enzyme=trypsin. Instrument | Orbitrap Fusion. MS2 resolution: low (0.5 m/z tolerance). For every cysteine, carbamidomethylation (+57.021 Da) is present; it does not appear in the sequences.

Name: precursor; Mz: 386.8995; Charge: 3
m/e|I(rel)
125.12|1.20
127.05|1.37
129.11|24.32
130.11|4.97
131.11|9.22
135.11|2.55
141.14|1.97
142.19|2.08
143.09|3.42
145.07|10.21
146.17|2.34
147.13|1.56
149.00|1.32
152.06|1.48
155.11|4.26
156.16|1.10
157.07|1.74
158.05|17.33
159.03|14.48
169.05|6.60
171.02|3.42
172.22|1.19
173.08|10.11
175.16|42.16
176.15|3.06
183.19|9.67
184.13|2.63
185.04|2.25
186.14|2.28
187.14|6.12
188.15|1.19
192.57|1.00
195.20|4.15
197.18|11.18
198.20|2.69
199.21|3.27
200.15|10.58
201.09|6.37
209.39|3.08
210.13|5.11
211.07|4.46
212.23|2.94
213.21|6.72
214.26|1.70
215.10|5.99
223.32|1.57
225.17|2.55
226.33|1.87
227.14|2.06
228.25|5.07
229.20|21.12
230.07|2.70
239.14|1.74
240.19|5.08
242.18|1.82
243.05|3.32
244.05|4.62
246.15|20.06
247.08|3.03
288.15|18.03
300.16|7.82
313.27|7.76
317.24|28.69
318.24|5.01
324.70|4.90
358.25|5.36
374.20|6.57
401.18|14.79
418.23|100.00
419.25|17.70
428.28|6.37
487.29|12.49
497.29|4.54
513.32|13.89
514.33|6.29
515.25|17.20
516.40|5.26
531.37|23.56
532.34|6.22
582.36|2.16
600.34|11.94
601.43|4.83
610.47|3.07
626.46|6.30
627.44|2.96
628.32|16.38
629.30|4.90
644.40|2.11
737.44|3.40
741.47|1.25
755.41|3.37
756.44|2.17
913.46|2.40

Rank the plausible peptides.
KVSAELLTAAR, high

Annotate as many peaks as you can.
158.05 y1-NH3 or b3^2+, 175.16 y1, 200.15 a2, 228.25 b2, 229.20 y2-NH3, 246.15 y2, 300.16 y3-NH3, 317.24 y3, 401.18 y4-NH3, 418.23 y4, 419.25 y4 M+1, 497.29 b5-H2O, 513.32 y5-H2O, 515.25 b5, 516.40 b5 M+1, 531.37 y5, 532.34 y5 M+1, 628.32 b6, 629.30 b6 M+1, 644.40 y6, 741.47 b7

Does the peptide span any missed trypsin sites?
Missed after K1; count 1.

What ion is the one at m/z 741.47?
The peak at m/z 741.47 belongs to b7, i.e. the first 7 residues (KVSAELL), charge 1+.